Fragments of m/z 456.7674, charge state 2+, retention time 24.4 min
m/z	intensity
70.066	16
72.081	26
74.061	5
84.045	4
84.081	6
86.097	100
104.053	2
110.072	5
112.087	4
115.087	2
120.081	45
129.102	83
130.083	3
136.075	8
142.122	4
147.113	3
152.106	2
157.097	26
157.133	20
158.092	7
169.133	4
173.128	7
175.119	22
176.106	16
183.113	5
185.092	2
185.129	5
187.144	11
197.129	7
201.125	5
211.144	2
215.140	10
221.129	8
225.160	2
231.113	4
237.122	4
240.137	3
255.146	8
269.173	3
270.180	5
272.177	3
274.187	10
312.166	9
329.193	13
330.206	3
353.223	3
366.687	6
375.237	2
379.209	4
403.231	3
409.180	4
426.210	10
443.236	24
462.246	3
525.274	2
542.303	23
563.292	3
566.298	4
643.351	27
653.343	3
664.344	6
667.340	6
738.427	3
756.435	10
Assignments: 70.07 (immonium P), 72.08 (immonium V), 74.06 (immonium T), 86.10 (immonium L/I), 112.09 (immonium R-NH3), 129.10 (a2), 157.10 (b2), 158.09 (y1-NH3), 173.13 (int. TV-CO), 175.12 (y1), 183.11 (int. TV-H2O), 187.14 (int. LT-CO), 197.13 (int. LT-H2O), 201.13 (int. TV), 215.14 (int. LT), 255.15 (y2-NH3), 270.18 (b3), 312.17 (y3-NH3), 329.19 (y3), 426.21 (y4-NH3), 443.24 (y4), 525.27 (y5-NH3), 542.30 (y5), 643.35 (y6), 756.44 (y7)
Suggested sequence: GVLTVNGPR [high]
Chemical formula: C39H69N13O12
Precursor mass error: +1.5 ppm
Explained intensity: 67%
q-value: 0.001
Species: Mus musculus
Precursor neutral mass: 911.520 Da
Stretches of unproven order: G1-V2, G7-P8

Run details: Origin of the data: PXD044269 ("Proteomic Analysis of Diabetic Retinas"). The material is from Mus musculus. The study asks how diabetes changes the retinal proteome and O-glycoproteome in mice. Retinas from streptozotocin-induced diabetic and vehicle-treated control mice were taken 12 weeks after injection and analysed by global GeLC-MS/MS proteomics, with a separate O-glycan enriched workflow. The sample: strain: C57BL/6J; material: retina; extract: global proteome (no glycan enrichment). The proteins were cleaved with trypsin. Fragmentation: HCD; instrument: LTQ Orbitrap Velos.